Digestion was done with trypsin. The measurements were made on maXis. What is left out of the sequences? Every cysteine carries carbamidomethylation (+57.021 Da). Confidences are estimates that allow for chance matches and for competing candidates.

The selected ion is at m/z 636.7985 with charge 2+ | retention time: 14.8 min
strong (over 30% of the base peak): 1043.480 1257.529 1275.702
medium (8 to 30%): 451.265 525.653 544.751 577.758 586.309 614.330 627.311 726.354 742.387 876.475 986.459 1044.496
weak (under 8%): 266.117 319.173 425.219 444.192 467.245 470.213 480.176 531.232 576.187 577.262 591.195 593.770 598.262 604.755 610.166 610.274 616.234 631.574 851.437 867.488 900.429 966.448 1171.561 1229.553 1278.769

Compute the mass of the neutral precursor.
1271.582 Da; that is (m/z − 1.00728) times 2.

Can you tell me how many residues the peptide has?
Peptide length = 10 residues.

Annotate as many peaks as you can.
y3: 451.265
y4: 614.330
y5: 742.387
y7: 986.459
y8: 1043.480
y9-H2O++: 577.262
y9-NH3++: 577.758

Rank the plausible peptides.
TQGEDQYYLR
Estimated confidence: 99%